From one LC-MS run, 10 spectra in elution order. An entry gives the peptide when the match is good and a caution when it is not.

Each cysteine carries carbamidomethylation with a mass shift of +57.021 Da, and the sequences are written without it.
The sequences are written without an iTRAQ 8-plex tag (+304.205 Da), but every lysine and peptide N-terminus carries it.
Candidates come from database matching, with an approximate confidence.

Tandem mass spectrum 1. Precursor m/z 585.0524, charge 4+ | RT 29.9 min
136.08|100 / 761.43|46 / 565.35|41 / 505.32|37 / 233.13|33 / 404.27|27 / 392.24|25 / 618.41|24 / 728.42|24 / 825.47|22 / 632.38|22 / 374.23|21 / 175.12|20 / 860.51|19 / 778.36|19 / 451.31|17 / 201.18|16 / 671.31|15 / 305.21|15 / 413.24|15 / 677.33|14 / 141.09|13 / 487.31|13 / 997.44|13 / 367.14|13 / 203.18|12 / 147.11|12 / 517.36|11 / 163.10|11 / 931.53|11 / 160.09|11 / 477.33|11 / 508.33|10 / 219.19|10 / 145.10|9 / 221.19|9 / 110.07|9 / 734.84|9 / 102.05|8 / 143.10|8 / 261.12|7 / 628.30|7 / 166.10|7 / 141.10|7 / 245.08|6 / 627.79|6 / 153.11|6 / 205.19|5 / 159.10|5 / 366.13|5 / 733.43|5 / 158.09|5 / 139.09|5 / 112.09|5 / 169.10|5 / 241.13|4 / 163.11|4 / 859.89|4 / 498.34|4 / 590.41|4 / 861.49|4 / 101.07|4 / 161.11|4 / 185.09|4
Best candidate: SLLYSDVTRPGGN(+0.98)MYTTR at M+1 (confidence 60%)
Ions assigned:
112.09,Imm-R-NH3
136.08,Imm-Y
158.09,y1-NH3
175.12,y1
392.24,b1
477.33,a2
487.31,b2-H2O
505.32,b2
590.41,a3
618.41,b3
627.79,y11++
628.30,y11++ iso1
671.31,y5
677.33,y12++
734.84,y13++
778.36,y14++
859.89,y15++
997.44,y9

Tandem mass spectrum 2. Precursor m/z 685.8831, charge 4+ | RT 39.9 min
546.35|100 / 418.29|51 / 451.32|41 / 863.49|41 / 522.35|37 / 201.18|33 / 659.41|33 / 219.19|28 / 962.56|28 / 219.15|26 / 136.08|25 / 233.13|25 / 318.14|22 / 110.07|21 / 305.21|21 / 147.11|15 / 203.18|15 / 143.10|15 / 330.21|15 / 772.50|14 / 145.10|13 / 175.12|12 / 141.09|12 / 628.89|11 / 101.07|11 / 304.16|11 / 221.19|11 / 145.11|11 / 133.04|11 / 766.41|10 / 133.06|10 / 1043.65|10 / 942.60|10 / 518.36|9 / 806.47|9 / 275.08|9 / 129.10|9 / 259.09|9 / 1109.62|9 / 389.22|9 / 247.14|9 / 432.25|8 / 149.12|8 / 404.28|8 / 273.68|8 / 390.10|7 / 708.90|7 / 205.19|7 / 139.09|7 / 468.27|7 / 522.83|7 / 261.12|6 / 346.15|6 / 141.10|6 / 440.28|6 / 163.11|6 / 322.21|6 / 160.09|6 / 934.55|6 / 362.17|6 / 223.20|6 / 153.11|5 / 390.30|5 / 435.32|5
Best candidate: LQPYGVFVDCGGVTGLLHAK at M+1 (confidence 99%)
PTMs: only the fixed ones
Share of listed intensity explained: 67%
Backbone bonds with an ion: 15 of 19
Protein's organism: Microcystis aeruginosa
Ions assigned:
101.07,Imm-Q
110.07,Imm-H
133.04,Imm-C(cam)
136.08,Imm-Y
219.15,int. VF-CO
233.13,int. PY-CO
247.14,int. VF
261.12,int. PY
275.08,int. CGG
304.16,int. GVF
305.21,tag ion
318.14,int. PYG
330.21,y3++
362.17,int. FVD
390.10,int. DCGG
390.30,a1
418.29,b1
451.32,y1
518.36,a2
522.35,y2
546.35,b2
628.89,y10++
659.41,y3
708.90,y11++
766.41,y12++
772.50,y4
806.47,b4
863.49,b5
942.60,y6
962.56,b6
1043.65,y7
1109.62,b7

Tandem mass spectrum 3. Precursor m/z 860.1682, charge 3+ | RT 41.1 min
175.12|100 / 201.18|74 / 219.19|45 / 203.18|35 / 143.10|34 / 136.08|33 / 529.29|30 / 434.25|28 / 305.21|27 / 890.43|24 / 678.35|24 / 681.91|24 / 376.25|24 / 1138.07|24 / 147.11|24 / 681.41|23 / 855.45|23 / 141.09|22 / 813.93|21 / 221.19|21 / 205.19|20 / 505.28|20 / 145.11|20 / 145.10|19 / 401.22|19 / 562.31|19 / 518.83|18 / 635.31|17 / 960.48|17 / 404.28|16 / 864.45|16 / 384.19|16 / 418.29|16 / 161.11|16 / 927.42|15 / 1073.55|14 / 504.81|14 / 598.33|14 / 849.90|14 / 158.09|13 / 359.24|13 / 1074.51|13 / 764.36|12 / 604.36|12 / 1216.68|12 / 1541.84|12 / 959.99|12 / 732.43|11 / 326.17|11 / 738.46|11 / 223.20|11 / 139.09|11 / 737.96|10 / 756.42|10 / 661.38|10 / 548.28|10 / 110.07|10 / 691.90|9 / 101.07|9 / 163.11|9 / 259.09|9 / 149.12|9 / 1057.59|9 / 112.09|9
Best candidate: AEVKPLDLVIPDQFIDR at M+2 (confidence 99%)
PTMs: only the fixed ones
Share of listed intensity explained: 27%
Backbone bonds with an ion: 9 of 16
Protein's organism: Microcystis aeruginosa
Ions assigned:
101.07,Imm-Q
112.09,Imm-R-NH3
158.09,y1-NH3
175.12,y1
326.17,int. PLD
376.25,b1
505.28,b2
518.83,b4++
604.36,b3
678.35,y5
681.41,b7++
681.91,b7++ iso1
737.96,b8++
738.46,b8++ iso1
890.43,y7

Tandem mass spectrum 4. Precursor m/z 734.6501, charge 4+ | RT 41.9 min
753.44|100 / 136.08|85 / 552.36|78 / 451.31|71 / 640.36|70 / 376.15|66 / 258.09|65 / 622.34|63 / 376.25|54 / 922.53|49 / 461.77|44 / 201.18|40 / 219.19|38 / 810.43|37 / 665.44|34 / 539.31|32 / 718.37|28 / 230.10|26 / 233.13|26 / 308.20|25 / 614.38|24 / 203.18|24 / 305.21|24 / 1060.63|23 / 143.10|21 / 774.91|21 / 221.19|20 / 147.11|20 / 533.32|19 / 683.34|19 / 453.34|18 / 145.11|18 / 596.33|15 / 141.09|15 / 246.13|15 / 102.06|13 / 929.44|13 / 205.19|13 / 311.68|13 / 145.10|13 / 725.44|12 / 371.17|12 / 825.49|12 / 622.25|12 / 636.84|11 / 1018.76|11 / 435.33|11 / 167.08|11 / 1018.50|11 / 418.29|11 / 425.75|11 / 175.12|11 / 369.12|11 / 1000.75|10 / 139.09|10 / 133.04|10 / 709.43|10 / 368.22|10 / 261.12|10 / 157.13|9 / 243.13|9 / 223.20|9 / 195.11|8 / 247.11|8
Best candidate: AYTLPPLPYDYTALEPCITK at M+1 (confidence 99%)
PTMs: only the fixed ones
Share of listed intensity explained: 63%
Backbone bonds with an ion: 10 of 19
Protein's organism: Microcystis aeruginosa
Ions assigned:
102.06,Imm-E
133.04,Imm-C(cam)
136.08,Imm-Y
195.11,int. PP
230.10,int. PC-CO
233.13,int. PY-CO
243.13,int. LE
258.09,int. PC
261.12,int. PY
305.21,tag ion
308.20,int. LPP
371.17,int. PCI
376.15,int. PYD
376.25,b1
451.31,y1
461.77,y5++
539.31,b2
552.36,y2
622.34,b3-H2O
640.36,b3
665.44,y3
683.34,int. PPLPYD
725.44,a4
753.44,b4
825.49,y4
922.53,y5
1060.63,b7

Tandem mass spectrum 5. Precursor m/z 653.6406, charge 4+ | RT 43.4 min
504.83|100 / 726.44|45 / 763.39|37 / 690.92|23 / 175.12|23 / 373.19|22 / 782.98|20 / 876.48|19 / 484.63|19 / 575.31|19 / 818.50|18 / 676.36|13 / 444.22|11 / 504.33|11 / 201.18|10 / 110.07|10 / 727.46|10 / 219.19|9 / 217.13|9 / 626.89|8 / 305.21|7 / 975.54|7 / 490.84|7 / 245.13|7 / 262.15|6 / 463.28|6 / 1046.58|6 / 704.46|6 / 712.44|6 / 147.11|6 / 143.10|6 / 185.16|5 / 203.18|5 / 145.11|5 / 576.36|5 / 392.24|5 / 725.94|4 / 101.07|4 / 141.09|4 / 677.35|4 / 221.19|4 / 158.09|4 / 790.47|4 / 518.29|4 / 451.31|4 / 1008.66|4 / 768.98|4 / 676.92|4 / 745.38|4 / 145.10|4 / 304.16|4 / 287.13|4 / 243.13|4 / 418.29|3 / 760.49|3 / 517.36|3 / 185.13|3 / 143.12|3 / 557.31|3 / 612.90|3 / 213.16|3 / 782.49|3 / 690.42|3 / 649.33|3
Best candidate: SALKPFQALAVISTGTLER at M+1 (confidence 99%)
PTMs: only the fixed ones
Share of listed intensity explained: 72%
Backbone bonds with an ion: 16 of 18
Protein's organism: Microcystis aeruginosa
Ions assigned:
101.07,Imm-Q
158.09,y1-NH3
175.12,y1
185.13,int. AL
185.16,int. VI-CO
213.16,int. VI
217.13,int. PF-CO
243.13,int. LE
245.13,int. PF
287.13,y2-NH3
304.16,y2
305.21,tag ion
373.19,int. PFQ
392.24,b1
444.22,int. PFQA
463.28,b2
504.83,b4++
518.29,y4
557.31,y5-H2O
575.31,y5
576.36,b3
626.89,b6++
676.36,y6
690.92,b7++
726.44,b8++
745.38,y7-H2O
763.39,y7
782.98,b9++
818.50,b10++
876.48,y8
975.54,y9
1008.66,b4
1046.58,y10

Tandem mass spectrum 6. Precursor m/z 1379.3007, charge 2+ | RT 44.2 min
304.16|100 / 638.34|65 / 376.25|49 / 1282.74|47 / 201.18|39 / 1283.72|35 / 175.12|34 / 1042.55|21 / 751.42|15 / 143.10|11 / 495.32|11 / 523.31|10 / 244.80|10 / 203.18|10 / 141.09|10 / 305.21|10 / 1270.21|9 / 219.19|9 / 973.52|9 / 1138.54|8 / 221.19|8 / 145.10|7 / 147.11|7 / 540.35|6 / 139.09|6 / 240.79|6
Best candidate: AFDLYQKPVISLAILGDER at M+1 (confidence 99%)
PTMs: only the fixed ones
Share of listed intensity explained: 67%
Backbone bonds with an ion: 9 of 18
Ions assigned:
175.12,y1
304.16,y2
305.21,tag ion
376.25,b1
495.32,a2
523.31,b2
638.34,b3
751.42,b4
973.52,y9
1042.55,b6
1282.74,y12

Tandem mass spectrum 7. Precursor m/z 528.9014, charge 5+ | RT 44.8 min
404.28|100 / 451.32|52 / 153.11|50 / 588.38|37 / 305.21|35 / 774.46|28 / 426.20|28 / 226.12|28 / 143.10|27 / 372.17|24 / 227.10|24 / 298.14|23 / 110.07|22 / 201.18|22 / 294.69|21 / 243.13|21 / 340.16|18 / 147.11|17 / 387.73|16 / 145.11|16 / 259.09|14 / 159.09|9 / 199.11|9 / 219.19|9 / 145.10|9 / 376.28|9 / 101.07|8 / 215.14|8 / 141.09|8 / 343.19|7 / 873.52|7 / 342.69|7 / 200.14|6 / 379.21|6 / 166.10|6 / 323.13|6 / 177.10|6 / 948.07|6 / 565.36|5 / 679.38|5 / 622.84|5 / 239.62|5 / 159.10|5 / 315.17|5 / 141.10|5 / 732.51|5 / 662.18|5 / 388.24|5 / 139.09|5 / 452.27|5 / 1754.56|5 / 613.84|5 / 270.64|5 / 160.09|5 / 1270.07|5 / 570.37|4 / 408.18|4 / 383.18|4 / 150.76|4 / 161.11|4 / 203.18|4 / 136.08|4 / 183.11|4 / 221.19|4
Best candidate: VPEAQPQNILEEIVWHK at M+2 (confidence 80%); or VPEAQPQN(+0.98)ILEEIVWHK at M+1 (confidence 5%)
The 1 Da shift has two readings: isotope or deamidation.
Protein's organism: Microcystis aeruginosa
Ions assigned (first sequence):
101.07,Imm-Q
110.07,Imm-H
159.09,Imm-W
294.69,y2++
298.14,int. PEA
305.21,tag ion
340.16,int. PQN
372.17,int. LEE
376.28,a1
379.21,y3-NH3++
387.73,y3++
404.28,b1
426.20,int. PEAQ
451.32,y1
570.37,y2-H2O
588.38,y2
613.84,y7-H2O++
622.84,y7++
679.38,y8++
774.46,y3
873.52,y4

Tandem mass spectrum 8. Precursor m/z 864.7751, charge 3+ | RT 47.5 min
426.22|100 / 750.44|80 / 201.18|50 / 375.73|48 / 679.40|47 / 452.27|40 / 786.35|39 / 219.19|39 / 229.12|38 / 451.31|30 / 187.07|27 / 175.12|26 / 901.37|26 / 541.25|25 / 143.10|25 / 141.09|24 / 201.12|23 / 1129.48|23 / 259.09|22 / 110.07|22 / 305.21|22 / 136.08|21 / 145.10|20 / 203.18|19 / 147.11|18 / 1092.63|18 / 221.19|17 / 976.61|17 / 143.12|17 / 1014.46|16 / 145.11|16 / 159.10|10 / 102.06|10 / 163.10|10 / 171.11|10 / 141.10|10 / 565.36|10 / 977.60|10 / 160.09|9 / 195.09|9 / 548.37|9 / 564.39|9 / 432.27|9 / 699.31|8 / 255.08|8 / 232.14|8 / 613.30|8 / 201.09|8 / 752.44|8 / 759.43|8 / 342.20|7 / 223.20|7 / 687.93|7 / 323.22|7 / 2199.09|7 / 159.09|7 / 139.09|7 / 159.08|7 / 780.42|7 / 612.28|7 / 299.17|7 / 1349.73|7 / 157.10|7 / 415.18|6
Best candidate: FLNALIDAEGIDLDSSAN(+0.98)GHGR at M+2 (confidence 90%)
PTMs: deamidation on N18
Share of listed intensity explained: 56%
Backbone bonds with an ion: 15 of 21
Protein's organism: Microcystis aeruginosa
Ions assigned:
102.06,Imm-E
110.07,Imm-H
143.12,int. GI-CO
159.08,int. SA
171.11,int. GI
175.12,y1
187.07,int. DA
195.09,int. GH
201.09,int. AE
201.12,int. ID-CO
229.12,int. ID
232.14,y2
299.17,int. LNA
305.21,tag ion
342.20,int. LID
415.18,int. EGID
426.22,y4
452.27,b1
541.25,y5
565.36,b2
612.28,y6
679.40,b3
699.31,y7
750.44,b4
786.35,y8
901.37,y9
976.61,b6
1014.46,y10
1129.48,y11

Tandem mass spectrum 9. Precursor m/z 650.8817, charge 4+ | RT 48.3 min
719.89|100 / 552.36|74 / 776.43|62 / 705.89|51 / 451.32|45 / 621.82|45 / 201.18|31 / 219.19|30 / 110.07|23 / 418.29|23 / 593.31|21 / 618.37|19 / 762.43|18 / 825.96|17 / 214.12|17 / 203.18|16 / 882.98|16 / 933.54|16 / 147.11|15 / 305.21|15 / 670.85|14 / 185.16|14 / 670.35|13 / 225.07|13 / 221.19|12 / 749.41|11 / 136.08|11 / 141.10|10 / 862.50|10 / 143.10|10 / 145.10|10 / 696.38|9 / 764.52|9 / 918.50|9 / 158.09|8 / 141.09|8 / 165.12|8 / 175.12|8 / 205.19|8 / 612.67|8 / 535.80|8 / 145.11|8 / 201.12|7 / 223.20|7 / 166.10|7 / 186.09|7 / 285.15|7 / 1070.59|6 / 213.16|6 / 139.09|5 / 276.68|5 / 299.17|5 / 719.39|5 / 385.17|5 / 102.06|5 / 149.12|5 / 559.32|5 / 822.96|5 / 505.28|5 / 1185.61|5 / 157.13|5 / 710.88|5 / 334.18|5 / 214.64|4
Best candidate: IAEMLAHDGPVLVNAIVTK at M+1 (confidence 99%)
PTMs: only the fixed ones
Share of listed intensity explained: 65%
Backbone bonds with an ion: 16 of 18
Protein's organism: Microcystis aeruginosa
Ions assigned:
102.06,Imm-E
110.07,Imm-H
158.09,int. NA-CO
185.16,int. VL-CO
186.09,int. NA
201.12,int. VT
213.16,int. VL
214.12,int. VN
276.68,y2++
285.15,int. VNA
299.17,int. NAI
305.21,tag ion
418.29,b1
451.32,y1
535.80,b7++
552.36,y2
593.31,b8++
618.37,b3
621.82,b9++
670.35,b10++
670.85,b10++ iso1
710.88,b11-H2O++
719.89,b11++
749.41,b4
764.52,y4
776.43,b12++
825.96,b13++
862.50,b5
882.98,b14++
918.50,b15++
933.54,b6
1070.59,b7
1185.61,b8

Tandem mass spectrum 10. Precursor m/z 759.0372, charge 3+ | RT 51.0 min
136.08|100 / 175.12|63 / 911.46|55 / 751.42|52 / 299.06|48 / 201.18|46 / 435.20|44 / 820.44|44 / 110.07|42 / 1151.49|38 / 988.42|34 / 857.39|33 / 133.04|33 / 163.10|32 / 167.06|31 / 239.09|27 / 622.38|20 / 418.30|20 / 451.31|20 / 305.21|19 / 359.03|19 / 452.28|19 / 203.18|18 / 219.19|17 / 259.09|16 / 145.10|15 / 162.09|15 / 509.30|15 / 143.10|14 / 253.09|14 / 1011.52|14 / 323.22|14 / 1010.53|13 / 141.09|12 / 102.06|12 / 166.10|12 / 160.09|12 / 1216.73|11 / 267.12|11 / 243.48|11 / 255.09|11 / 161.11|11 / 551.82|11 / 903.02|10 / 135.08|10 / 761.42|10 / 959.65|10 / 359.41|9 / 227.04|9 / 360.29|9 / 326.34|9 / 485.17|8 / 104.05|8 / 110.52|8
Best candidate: FGLECVIYMGIHDMER at M+1 (confidence 99%)
PTMs: only the fixed ones
Share of listed intensity explained: 51%
Backbone bonds with an ion: 11 of 15
Protein's organism: Microcystis aeruginosa
Ions assigned:
102.06,Imm-E
104.05,Imm-M
110.07,Imm-H
133.04,Imm-C(cam)
136.08,Imm-Y
175.12,y1
253.09,int. HD
305.21,tag ion
435.20,y3
452.28,b1
509.30,b2
622.38,b3
751.42,b4
857.39,y7
911.46,b5
988.42,y8
1010.53,b6
1151.49,y9

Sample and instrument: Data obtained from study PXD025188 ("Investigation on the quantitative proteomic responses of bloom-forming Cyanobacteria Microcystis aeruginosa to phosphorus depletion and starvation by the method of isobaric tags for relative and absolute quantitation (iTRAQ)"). Species: Microcystis aeruginosa. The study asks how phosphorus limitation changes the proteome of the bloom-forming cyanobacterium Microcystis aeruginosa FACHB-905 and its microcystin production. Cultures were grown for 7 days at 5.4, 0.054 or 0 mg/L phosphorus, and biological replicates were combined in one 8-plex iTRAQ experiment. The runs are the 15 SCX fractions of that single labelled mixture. The enzyme used for digestion was trypsin. Recorded with HCD fragmentation (instrument: Q Exactive HF).